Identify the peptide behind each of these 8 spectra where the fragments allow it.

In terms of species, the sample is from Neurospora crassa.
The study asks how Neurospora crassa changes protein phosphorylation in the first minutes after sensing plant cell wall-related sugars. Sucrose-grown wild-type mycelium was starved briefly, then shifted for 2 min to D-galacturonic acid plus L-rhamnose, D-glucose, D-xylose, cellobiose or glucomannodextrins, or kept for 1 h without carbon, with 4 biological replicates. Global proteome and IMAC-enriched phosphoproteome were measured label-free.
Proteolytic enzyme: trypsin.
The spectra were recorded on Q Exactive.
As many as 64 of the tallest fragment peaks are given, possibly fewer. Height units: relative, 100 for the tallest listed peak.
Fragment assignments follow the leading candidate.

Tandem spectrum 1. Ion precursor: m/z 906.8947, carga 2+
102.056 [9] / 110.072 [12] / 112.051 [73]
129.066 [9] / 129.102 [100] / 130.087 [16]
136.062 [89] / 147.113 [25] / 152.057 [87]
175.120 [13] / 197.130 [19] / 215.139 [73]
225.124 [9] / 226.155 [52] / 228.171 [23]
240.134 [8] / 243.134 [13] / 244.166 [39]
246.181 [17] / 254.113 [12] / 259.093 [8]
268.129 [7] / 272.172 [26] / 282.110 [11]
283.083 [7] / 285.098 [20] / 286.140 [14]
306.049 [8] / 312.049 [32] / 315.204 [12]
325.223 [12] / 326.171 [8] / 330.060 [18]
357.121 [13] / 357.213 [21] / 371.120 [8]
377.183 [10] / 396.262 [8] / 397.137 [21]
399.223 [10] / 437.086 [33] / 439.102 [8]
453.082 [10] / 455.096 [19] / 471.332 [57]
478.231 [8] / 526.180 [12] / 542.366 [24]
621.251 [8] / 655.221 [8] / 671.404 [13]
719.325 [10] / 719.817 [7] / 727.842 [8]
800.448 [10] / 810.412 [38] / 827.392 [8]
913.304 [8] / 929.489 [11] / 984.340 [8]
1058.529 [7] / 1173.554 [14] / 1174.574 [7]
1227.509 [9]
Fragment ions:
- y1, 147.11
- y2, 244.17
- y3, 315.20
- b2, 228.17
- b3, 357.21
- y1-H2O, 129.10
- y1-NH3, 130.09
- y2-H2O, 226.16
- Imm-E, 102.06
Leading candidate: VKEIT[+79.9663]SEDEEEEAPK (low, 55%); else VKEITS[+79.9663]EDEEEEAPK (very low, 30%)
The peaks do not settle the modification site.
Source protein: FK506-binding protein 4 (fkr-4, Q7SCN0)
Protein's organism: Neurospora crassa
Precursor neutral mass: 1811.775 Da

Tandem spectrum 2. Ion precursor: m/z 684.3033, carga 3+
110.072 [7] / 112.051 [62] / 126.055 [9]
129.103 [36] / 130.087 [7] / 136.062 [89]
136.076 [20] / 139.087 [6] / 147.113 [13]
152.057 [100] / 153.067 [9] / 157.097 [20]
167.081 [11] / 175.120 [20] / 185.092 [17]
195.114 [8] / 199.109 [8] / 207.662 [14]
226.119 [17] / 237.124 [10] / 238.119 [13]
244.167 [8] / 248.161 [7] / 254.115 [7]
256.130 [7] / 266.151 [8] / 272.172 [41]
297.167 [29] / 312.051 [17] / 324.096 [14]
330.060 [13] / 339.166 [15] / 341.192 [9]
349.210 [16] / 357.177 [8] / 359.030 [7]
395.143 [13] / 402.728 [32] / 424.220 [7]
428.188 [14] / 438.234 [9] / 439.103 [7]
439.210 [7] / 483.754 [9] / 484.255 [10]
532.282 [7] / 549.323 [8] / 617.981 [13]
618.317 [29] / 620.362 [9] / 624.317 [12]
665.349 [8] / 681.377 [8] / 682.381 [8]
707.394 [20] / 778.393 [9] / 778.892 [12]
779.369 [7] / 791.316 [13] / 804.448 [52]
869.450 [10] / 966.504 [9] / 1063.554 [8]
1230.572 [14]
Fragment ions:
- y1, 147.11
- y2, 248.16
- y3, 349.21
- y5, 549.32
- y6, 620.36
- y7, 707.39
- y8, 804.45
- y8²⁺, 402.73
- b2, 157.10
- b3, 324.10
- y1-NH3, 130.09
- b2-H2O, 139.09
- b3-H3PO4, 226.12
- b5-H3PO4, 424.22
- a2, 129.10
- int. PSA-H2O, 238.12
- int. PSA, 256.13
- int. TPSA, 357.18
Leading candidate: GVS[+79.9663]PTPSATS[+79.9663]TTPSATVTTK (very low, 30%); else GVS[+79.9663]PTPSAT[+79.9663]STTPSATVTTK (very low, 20%); else GVS[+79.9663]PTPSATSTT[+79.9663]PSATVTTK (very low, 15%); else GVS[+79.9663]PTPSATST[+79.9663]TPSATVTTK (very low, 10%)
The peaks do not settle the modification site.
Precursor neutral mass: 2049.888 Da

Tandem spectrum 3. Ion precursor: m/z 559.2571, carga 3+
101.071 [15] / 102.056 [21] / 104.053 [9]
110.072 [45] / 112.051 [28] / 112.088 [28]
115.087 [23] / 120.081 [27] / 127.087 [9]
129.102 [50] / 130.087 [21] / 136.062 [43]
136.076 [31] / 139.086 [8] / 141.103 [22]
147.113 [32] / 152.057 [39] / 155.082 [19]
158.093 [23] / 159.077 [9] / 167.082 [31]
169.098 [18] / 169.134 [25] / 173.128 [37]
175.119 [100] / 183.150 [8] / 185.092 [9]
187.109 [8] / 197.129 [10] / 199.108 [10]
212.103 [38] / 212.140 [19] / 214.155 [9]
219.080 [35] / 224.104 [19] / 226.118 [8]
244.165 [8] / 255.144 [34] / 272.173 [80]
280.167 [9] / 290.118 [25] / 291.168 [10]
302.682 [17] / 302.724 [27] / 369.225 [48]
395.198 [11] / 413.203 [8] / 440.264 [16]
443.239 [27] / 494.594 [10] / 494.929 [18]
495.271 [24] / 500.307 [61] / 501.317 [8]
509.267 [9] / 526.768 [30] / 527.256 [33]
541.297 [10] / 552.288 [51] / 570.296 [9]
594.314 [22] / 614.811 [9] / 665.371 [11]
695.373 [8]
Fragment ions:
- y1, 175.12
- y2, 272.17
- y3, 369.23
- b2, 219.08
- b3, 290.12
- y1-NH3, 158.09
- y2-NH3, 255.14
- y5-H3PO4, 495.27
- y6-H3PO4, 552.29
- y7-H3PO4, 665.37
- b2-CH4SO, 155.08
- b3-CH4SO, 226.12
- int. PVSE, 413.20
- Imm-E, 102.06
- Imm-M, 104.05
- Imm-R-NH3, 112.09
Leading candidate: M[+15.9949]AAPVSEPNLGGS[+79.9663]PPR (high, 99%)
Formula: C67H111N20O26PS
Source protein: Serine/threonine-protein kinase (camk-4, V5IPS5)
Protein's organism: Neurospora crassa
Precursor neutral mass: 1674.749 Da
Order taken from the database: M1-A2, P4-S13

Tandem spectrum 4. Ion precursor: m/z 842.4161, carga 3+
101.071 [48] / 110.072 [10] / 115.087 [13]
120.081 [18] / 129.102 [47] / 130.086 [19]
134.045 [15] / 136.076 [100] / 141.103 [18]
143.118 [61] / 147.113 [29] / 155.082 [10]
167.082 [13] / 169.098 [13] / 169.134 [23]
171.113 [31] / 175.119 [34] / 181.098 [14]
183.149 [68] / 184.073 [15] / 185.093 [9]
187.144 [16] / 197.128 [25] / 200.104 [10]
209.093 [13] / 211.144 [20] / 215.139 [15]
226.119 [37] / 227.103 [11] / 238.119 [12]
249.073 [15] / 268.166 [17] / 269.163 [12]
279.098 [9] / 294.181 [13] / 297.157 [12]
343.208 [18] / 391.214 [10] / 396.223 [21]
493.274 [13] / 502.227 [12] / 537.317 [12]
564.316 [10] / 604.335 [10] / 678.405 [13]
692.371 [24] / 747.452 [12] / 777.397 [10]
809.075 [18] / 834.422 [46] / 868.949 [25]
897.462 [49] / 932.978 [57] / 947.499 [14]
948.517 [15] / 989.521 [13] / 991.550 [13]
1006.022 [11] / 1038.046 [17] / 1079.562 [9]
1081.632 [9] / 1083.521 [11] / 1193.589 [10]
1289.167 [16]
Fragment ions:
- y1, 147.11
- y8, 834.42
- y9, 947.50
- b2, 215.14
- y1-H2O, 129.10
- y1-NH3, 130.09
- b2-H2O, 197.13
- a2, 187.14
- Imm-H, 110.07
- Imm-Y, 136.08
Leading candidate: LTDYKSS[+79.9663]PHVEAAVIPETTSTAK (very low, 35%); else LTDY[+79.9663]KSSPHVEAAVIPETTSTAK (very low, 15%); else LTDYKS[+79.9663]SPHVEAAVIPETTSTAK (very low, 10%)
The peaks do not settle the modification site.
Precursor neutral mass: 2524.226 Da

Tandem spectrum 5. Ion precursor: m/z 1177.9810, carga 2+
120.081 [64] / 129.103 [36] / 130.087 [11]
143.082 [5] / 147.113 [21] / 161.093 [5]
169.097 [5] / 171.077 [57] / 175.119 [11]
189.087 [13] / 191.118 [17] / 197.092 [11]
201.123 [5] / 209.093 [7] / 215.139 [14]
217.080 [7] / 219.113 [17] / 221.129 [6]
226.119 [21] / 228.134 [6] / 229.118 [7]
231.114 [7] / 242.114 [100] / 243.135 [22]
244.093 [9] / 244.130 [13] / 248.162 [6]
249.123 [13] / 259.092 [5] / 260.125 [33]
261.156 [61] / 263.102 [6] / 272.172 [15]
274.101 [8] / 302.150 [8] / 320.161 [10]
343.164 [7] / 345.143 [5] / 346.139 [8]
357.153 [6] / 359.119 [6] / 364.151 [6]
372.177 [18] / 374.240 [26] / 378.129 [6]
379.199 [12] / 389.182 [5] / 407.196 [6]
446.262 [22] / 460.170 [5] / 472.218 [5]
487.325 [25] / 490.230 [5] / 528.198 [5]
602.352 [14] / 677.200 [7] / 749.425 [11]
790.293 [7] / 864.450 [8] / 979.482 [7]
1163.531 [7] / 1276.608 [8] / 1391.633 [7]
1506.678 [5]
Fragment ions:
- y1, 147.11
- y2, 261.16
- y3, 374.24
- y4, 487.33
- y5, 602.35
- y6, 749.43
- y7, 864.45
- y8, 979.48
- b2, 189.09
- b3, 260.13
- b4, 407.20
- y1-H2O, 129.10
- y1-NH3, 130.09
- y2-NH3, 244.13
- y10-H3PO4, 1163.53
- y11-H3PO4, 1276.61
- y12-H3PO4, 1391.63
- y13-H3PO4, 1506.68
- b2-H2O, 171.08
- b3-H2O, 242.11
- b4-H2O, 389.18
- b5-H2O, 490.23
- a2, 161.09
- a4, 379.20
- int. AF-CO, 191.12
- int. DL-CO, 201.12
- int. AF, 219.11
- int. FT-CO, 221.13
- int. LN, 228.13
- int. DL, 229.12
- int. FT-H2O, 231.11
- int. DGA, 244.09
- int. FT, 249.12
- int. DF, 263.10
- int. TAF-H2O, 302.15
- int. TAF, 320.16
- int. TDGA, 345.14
- int. FTD-H2O, 346.14
- int. DGAD, 359.12
- int. FTD, 364.15
- int. DDF, 378.13
- Imm-F, 120.08
Leading candidate: STAFTDGADDLS[+79.9663]DDDFDLLNK (high, 99%)
Formula: C96H144N23O44P
Source protein: DNA topoisomerase 2 (NCU06338, V5IMJ3)
Protein's organism: Neurospora crassa
Precursor neutral mass: 2353.947 Da
Order taken from the database: S1-T2, T5-D13

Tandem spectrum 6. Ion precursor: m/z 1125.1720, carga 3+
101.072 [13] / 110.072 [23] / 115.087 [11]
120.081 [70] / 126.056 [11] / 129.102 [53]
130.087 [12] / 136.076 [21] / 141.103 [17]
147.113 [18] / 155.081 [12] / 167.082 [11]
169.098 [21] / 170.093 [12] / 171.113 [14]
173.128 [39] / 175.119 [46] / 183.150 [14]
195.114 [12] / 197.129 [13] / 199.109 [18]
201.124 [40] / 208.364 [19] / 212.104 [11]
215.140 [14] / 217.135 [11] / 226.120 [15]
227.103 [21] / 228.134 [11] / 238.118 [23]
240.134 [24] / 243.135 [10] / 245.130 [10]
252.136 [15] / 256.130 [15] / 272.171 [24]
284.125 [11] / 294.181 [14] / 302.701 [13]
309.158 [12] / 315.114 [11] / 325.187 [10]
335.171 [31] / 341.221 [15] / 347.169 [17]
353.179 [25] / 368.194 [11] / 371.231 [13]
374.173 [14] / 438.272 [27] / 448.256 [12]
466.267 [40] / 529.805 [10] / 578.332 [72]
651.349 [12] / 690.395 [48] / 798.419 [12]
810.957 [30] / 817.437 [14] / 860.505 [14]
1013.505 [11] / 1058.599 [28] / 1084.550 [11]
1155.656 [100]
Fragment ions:
- y1, 147.11
- y2, 294.18
- y4, 466.27
- y6, 651.35
- y7, 798.42
- y9, 1013.51
- y10, 1084.55
- b2, 169.10
- b3, 256.13
- y1-H2O, 129.10
- y1-NH3, 130.09
- y4-H2O, 448.26
- b3-H2O, 238.12
- a2, 141.10
- a3, 228.13
- int. PAA, 240.13
- int. DPA, 284.13
- int. PAAQ, 368.19
- Imm-Q, 101.07
- Imm-F, 120.08
- Imm-Y, 136.08
Leading candidate: APSGNM[+15.9949]FGQY[+79.9663]GNFINDPAAQLASQFGQTAFK (medium, 65%); else APS[+79.9663]GNM[+15.9949]FGQYGNFINDPAAQLASQFGQTAFK (very low, 15%); else APSGNM[+15.9949]FGQYGNFINDPAAQLAS[+79.9663]QFGQTAFK (very low, 5%)
The peaks do not settle the modification site.
Source protein: Protein YIF1 (yif1, Q7SI28)
Protein's organism: Neurospora crassa
Precursor neutral mass: 3372.494 Da

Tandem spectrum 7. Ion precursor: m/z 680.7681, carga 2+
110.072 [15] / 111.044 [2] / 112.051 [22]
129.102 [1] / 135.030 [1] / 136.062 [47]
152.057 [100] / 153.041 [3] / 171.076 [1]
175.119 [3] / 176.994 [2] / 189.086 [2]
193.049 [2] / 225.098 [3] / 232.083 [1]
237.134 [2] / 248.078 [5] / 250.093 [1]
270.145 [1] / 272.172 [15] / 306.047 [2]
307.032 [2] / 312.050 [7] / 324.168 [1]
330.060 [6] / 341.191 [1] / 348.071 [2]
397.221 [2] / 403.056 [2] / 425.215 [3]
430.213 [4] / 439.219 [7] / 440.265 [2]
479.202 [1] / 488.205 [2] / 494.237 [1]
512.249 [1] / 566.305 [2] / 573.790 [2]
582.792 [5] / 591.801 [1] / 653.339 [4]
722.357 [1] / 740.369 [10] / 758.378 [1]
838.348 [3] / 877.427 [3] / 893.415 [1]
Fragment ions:
- y1, 175.12
- y2, 272.17
- b2, 189.09
- b4, 425.22
- b5, 512.25
- y3-H3PO4, 341.19
- y4-H3PO4, 440.27
- y8-H3PO4, 838.35
- y9-H3PO4²⁺, 488.21
- b2-H2O, 171.08
- b3-H2O, 270.15
- b5-H2O, 494.24
- a4, 397.22
- Imm-H, 110.07
Leading candidate: TSVHSS[+79.9663]GSVS[+79.9663]PR (low, 45%); else TSVHSSGS[+79.9663]VS[+79.9663]PR (very low, 25%); else TSVHS[+79.9663]SGSVS[+79.9663]PR (very low, 25%)
The peaks do not settle the modification site.
Source protein: Zn(2)-C6 fungal-type domain-containing protein (NCU01386, Q1K6Z9)
Protein's organism: Neurospora crassa
Precursor neutral mass: 1359.522 Da

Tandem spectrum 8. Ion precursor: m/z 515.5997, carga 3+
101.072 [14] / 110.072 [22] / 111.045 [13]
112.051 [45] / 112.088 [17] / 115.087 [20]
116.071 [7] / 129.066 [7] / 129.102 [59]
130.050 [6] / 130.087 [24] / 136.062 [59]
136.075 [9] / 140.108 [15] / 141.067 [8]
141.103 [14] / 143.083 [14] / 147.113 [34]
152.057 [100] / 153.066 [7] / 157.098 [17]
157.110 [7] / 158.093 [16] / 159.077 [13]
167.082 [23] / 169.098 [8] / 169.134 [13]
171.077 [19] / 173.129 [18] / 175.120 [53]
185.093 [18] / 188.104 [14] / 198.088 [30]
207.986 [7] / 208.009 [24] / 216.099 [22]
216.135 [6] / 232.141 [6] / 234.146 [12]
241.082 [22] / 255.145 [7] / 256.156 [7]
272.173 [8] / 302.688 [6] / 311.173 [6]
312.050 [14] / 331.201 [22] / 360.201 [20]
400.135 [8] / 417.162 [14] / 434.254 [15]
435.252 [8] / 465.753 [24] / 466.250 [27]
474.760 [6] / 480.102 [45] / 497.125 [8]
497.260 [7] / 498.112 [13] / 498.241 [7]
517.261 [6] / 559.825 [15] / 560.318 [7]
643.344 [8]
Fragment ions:
- y1, 147.11
- y2, 234.15
- y3, 331.20
- b2, 216.10
- y1-H2O, 129.10
- y1-NH3, 130.09
- y2-H2O, 216.14
- y3-H2O²⁺, 157.10
- y11-H3PO4²⁺, 559.83
- b2-H2O, 198.09
- b3-H2O, 311.17
- a2, 188.10
- Imm-R-NH3, 112.09
Leading candidate: NTIPPRTPVAS[+79.9663]PSK (medium, 70%); else NTIPPRT[+79.9663]PVASPSK (very low, 20%)
The peaks do not settle the modification site.
Source protein: Oxysterol-binding protein (NCU03258, Q7RW03)
Protein's organism: Neurospora crassa
Precursor neutral mass: 1543.777 Da